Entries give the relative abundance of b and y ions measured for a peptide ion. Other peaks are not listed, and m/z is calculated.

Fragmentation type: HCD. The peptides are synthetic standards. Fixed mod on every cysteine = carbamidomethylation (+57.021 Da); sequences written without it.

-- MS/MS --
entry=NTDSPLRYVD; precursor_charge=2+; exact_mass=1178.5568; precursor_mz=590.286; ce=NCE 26
Ion m/z	Abundance	ion
134.04	70	y1
216.10	589	b2
233.11	80	y2
331.12	80	b3
381.71	70	y6(2+)
392.70	90	b7(2+)
396.18	40	y3
418.16	160	b4
425.23	30	y7(2+)
474.23	200	b8(2+)
523.77	90	b9(2+)
533.26	10	y9(2+)
552.28	100	y4
665.36	50	y5
762.41	799	y6
784.39	160	b7
849.45	679	y7
947.46	330	b8
964.47	999	y8
1046.53	50	b9
1065.52	50	y9

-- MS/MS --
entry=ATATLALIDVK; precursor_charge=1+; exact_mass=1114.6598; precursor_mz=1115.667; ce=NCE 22
Ion m/z	Abundance	ion
246.18	70	y2
361.21	90	y3
458.26	130	b5
474.29	340	y4
529.30	340	b6
587.38	320	y5
642.38	739	b7
658.41	140	y6
755.47	589	b8
771.50	70	y7
870.49	999	b9
872.55	50	y8
969.56	559	b10

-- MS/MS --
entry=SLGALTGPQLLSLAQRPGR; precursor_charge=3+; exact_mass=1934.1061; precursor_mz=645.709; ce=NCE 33
Ion m/z	Abundance	ion
175.12	21	y1
201.12	196	b2
258.14	268	b3
329.18	175	b4
442.27	31	b5
499.30	41	y9(2+)
555.84	31	y10(2+)
619.87	21	y11(2+)
668.40	247	y12(2+)
684.39	10	y6
696.91	608	y13(2+)
747.43	876	y14(2+)
803.97	453	y15(2+)
839.49	113	y16(2+)
868.00	999	y17(2+)
884.51	31	y8
997.59	21	y9

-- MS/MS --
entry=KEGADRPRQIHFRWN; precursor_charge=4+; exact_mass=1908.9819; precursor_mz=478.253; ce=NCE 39
Ion m/z	Abundance	ion
133.06	210	y1
258.14	37	b2
319.14	37	y2
380.19	74	y5(2+)
386.21	12	y8(3+)
470.59	259	y10(3+)
475.24	62	y3
479.26	37	b12(3+)
501.23	74	b5
508.94	25	y11(3+)
551.62	493	y13(3+)
594.64	999	y14(3+)
622.31	271	y4
627.34	259	y9(2+)
754.38	74	b7
759.37	185	y5
872.45	62	y6
1000.51	49	y7

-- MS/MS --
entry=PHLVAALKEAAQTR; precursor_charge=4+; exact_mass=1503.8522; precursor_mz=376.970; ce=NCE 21
Ion m/z	Abundance	ion
175.12	90	y1
202.62	50	y3(2+)
224.14	130	b4(2+)
235.12	889	b2
238.13	10	y4(2+)
259.66	90	b5(2+)
276.17	819	y2
295.18	50	b6(2+)
320.53	10	b9(3+)
329.86	30	y9(3+)
344.21	20	b10(3+)
348.20	470	b3
353.54	20	y10(3+)
402.22	400	y7(2+)
404.23	869	y3
447.27	709	b4
458.76	529	y8(2+)
469.94	30	y13(3+)
475.26	110	y4
480.29	190	b9(2+)
494.28	729	y9(2+)
515.81	999	b10(2+)
518.31	500	b5
529.80	919	y10(2+)
546.30	180	y5
551.32	350	b11(2+)
589.35	330	b6
675.34	380	y6
702.43	270	b7
803.44	80	y7
916.52	10	y8

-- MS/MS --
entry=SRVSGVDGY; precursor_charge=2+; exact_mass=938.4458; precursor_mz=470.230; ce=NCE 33
Ion m/z	Abundance	ion
182.08	999	y1
239.10	440	y2
244.14	70	b2
343.21	50	b3
354.13	50	y3
430.24	80	b4
487.26	400	b5
586.33	569	b6
701.36	919	b7
758.38	579	b8